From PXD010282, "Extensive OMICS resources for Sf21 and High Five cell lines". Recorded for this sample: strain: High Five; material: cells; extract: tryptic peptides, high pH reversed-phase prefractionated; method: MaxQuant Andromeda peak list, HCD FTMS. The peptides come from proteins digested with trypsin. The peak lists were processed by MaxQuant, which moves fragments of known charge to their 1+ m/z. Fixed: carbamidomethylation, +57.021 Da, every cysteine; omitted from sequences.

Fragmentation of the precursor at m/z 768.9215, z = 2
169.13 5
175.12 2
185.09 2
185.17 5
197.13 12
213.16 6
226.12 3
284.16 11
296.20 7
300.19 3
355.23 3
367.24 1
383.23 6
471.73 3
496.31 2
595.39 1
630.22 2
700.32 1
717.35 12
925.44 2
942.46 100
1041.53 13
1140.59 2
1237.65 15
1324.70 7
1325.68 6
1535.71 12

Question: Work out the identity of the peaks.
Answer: 942.46 [y8]; 1237.65 [y11]; 1041.53 [y9]; 717.35 [y6]; 197.13 [internal PV]; 284.16 [internal VSP]; 1324.70 [y12]; 296.20 [internal PVV]; 383.23 [internal VSPV]; 213.16 [b2]; 185.17 [a2]; 169.13 [internal PV-CO]; 226.12 [internal PQ]; 300.19 [b3]; 471.73 [y8^2]; 496.31 [b5]; 925.44 [y8-NH3]; 1140.59 [y10]; 185.09 [internal SP]; 175.12 [y1]; 595.39 [b6]; 700.32 [y6-NH3]

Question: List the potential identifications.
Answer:
* IVSPVVPQPGAWMR | confident, 99%